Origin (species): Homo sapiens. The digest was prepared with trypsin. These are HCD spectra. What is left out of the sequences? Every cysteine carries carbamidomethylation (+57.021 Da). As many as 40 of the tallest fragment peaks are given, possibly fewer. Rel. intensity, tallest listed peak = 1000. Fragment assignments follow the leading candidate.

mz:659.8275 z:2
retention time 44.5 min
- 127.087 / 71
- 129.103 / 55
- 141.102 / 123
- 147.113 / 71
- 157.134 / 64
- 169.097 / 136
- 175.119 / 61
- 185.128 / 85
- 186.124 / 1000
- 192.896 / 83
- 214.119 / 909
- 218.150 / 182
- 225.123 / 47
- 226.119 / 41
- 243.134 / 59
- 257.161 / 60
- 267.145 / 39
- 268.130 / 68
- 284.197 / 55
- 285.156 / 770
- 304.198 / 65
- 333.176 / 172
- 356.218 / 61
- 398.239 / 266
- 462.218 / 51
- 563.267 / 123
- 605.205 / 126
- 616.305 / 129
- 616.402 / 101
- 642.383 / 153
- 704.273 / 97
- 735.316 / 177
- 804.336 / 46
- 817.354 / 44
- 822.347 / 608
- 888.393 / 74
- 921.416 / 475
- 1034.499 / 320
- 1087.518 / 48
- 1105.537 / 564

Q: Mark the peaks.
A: y1 +K at 147.113 | y2 +A at 218.150 | y3 +N[Deamidated] at 333.176 | y4 +E at 462.218 | y5 +T at 563.267 | y7 +GD at 735.316 | y8 +S at 822.347 | y9 +V at 921.416 | y10 +L at 1034.499 | y11 +A at 1105.537 | b2 +NV at 214.119 | b3 +A at 285.156 | b4 +L at 398.239 | y1-H2O at 129.103 | y8-H2O at 804.336 | y11-H2O at 1087.518 | b3-H2O at 267.145 | b3-NH3 at 268.130 | a2 at 186.124 | a3 at 257.161 | AL-CO internal at 157.134 | AL internal at 185.128 | VAL internal at 284.197

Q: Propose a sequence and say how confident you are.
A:
1. NVALVSGDTEN[Deamidated]AK: firm, 99%

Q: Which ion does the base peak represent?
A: The ion a2 gives the peak at m/z 186.124; it corresponds to the first 2 residues (NV), charge 1+, minus CO.

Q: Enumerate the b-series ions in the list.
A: b2, b3 and b4.